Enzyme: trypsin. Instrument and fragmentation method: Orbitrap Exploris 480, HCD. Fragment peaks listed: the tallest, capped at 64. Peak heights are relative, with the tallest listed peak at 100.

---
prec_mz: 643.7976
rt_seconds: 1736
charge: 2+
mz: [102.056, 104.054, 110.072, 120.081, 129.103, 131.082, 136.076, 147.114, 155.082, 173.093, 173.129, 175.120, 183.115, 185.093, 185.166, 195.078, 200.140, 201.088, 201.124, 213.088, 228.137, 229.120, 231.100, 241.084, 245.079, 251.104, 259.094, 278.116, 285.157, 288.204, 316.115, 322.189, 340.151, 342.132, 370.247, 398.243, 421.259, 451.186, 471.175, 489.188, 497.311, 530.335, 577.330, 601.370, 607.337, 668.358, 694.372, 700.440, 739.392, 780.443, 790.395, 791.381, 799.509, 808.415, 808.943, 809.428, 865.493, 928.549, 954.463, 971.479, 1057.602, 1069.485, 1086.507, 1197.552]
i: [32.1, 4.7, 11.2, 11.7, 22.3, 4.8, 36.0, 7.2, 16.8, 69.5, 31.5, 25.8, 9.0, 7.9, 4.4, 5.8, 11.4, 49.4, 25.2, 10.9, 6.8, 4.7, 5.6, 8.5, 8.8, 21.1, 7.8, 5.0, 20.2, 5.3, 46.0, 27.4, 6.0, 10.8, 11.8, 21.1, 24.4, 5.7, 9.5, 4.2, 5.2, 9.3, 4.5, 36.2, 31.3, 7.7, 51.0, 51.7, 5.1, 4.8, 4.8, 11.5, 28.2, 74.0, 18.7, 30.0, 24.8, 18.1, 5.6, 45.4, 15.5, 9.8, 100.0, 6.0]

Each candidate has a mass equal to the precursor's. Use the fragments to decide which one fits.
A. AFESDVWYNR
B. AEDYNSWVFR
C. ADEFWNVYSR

It is B, AEDYNSWVFR. Count the b and y ions that match: 1 for A, 10 for B and 3 for C.

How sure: confident, 99%
Assigned peaks:
immonium E 102.056
immonium F 120.081
immonium Y 136.076
a2 173.093
y1 175.120
b2 201.088
internal ED 245.079
internal YN 278.116
b3 316.115
y2 322.189
y3 421.259
y4 607.337
y5 694.372
y6-NH3 791.381
y6 808.415
y7 971.479
y8-NH3 1069.485
y8 1086.507
Apparently also in the isolation window: ETEEVVAELIR, charge 2, m/z 644.35; its peaks: b2 231.100, y2 288.204, b4 489.188, y4 530.335, y5 601.370, y6 700.440, y7 799.509, y8 928.549